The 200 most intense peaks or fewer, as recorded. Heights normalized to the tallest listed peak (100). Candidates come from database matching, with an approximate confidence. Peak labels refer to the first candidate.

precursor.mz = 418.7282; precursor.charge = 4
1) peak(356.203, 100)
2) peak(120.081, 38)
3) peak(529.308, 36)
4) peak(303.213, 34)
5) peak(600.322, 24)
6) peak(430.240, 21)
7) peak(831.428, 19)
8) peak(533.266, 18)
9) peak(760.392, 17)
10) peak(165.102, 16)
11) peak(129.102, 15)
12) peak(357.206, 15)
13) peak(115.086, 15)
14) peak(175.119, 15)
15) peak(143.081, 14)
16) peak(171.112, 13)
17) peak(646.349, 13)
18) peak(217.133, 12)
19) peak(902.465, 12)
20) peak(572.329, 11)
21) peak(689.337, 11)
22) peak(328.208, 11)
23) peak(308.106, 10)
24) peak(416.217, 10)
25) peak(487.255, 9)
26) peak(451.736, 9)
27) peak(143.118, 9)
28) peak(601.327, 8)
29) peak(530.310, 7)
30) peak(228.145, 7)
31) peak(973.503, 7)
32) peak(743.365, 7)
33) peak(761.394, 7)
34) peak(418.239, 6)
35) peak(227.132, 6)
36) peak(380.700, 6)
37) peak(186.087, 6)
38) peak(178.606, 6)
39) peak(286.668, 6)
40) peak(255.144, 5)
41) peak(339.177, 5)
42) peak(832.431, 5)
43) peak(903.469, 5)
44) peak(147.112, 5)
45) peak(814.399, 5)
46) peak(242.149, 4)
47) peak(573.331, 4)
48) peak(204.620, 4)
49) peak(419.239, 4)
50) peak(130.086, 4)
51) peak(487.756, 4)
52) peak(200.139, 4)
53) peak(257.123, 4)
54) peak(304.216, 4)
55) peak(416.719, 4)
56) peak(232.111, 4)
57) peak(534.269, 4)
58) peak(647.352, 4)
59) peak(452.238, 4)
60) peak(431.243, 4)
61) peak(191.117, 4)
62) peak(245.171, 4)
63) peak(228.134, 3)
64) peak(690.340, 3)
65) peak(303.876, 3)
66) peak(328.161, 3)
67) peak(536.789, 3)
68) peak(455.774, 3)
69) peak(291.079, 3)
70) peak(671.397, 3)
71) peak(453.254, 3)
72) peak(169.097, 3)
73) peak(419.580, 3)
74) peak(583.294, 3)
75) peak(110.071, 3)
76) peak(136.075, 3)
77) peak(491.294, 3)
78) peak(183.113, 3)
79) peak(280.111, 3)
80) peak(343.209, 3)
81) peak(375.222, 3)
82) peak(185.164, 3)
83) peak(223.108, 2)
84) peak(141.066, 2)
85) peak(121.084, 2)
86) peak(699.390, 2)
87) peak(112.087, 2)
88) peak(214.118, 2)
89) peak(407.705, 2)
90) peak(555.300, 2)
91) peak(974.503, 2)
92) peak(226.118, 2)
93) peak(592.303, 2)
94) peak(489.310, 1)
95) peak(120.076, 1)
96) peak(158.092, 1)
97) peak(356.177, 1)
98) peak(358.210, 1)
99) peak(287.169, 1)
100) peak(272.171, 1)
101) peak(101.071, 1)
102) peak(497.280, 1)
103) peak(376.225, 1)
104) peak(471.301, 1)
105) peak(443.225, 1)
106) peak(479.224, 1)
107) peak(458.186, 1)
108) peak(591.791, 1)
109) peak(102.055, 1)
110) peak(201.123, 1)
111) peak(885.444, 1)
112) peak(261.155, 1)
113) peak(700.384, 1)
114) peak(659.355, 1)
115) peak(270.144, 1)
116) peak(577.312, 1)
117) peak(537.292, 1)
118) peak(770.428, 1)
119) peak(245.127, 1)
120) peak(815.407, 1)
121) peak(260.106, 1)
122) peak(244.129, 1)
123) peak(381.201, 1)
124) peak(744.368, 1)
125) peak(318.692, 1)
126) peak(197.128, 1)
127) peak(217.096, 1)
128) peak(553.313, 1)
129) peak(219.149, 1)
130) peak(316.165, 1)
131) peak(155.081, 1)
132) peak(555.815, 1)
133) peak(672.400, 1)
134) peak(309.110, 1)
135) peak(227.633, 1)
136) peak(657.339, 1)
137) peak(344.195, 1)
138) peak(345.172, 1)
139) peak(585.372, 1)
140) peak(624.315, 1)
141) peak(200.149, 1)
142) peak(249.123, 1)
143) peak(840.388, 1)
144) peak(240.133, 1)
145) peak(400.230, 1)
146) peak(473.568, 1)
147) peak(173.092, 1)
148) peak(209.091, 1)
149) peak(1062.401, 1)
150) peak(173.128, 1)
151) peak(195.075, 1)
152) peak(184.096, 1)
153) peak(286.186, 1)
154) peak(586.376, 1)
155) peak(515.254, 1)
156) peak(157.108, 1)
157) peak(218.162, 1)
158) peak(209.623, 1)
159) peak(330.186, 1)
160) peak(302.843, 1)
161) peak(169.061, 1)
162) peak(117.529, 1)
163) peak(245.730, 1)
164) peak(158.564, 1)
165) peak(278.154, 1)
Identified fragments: 175.119 y(1) | 303.213 y(2) | 209.623 y(3)++ | 533.266 y(4) | 646.349 y(5) | 760.392 y(6) | 380.700 y(6)++ | 831.428 y(7) | 416.217 y(7)++ | 902.465 y(8) | 451.736 y(8)++ | 973.503 y(9) | 487.255 y(9)++ | 536.789 y(10)++ | 228.145 b(2) | 356.203 b(3) | 178.606 b(3)++ | 453.254 b(4) | 227.132 b(4)++ | 600.322 b(5) | 699.390 b(6) | 770.428 b(7) | 157.108 y(1)-H2O | 158.092 y(1)-NH3 | 286.186 y(2)-NH3 | 400.230 y(3)-H2O | 515.254 y(4)-H2O | 743.365 y(6)-NH3 | 814.399 y(7)-NH3 | 407.705 y(7)-NH3++ | 885.444 y(8)-NH3 | 443.225 y(8)-NH3++ | 339.177 b(3)-NH3 | 583.294 b(5)-NH3 | 200.149 a(2) | 328.208 a(3) | 572.329 a(5) | 671.397 a(6) | 115.086 internal AA-CO | 143.081 internal AA | 143.118 internal VA-CO | 171.112 internal VA | 186.087 internal AN | 200.139 internal NI-CO | 214.118 internal AAA | 217.133 internal PF-CO | 226.118 internal QP | 228.134 internal NI | 242.149 internal VAA | 244.129 internal DK | 245.127 internal PF | 257.123 internal AAN | 328.161 internal AAAN | 344.195 internal PFV | 458.186 internal NIDD | 101.071 immonium Q | 112.087 immonium R-NH3 | 120.081 immonium F | 121.084 immonium F 13C | 227.633 b(4)++ 13C | 304.216 y(2) 13C | 357.206 b(3) 13C | 358.210 b(3) 13C2 | 381.201 y(6)++ 13C | 416.719 y(7)++ 13C | 452.238 y(8)++ 13C | 487.756 y(9)++ 13C | 534.269 y(4) 13C | 537.292 y(10)++ 13C | 573.331 a(5) 13C | 601.327 b(5) 13C | 647.352 y(5) 13C | 672.400 a(6) 13C | 744.368 y(6)-NH3 13C | 761.394 y(6) 13C | 815.407 y(7)-NH3 13C | 832.431 y(7) 13C | 903.469 y(8) 13C | 974.503 y(9) 13C
Putative peptide: RAQPFVAAANIDDKR
Probability correct: 99%
Share of listed intensity explained: 69%
Bond coverage: 13 of 14
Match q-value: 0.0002

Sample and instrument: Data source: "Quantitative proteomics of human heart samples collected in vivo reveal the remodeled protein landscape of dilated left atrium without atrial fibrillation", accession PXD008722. organism=Homo sapiens. Experimental condition: material: right atrium biopsy; clinical group: mitral valve regurgitation; fraction: 11. The peptides result from digestion with trypsin. These are HCD spectra acquired on Q Exactive.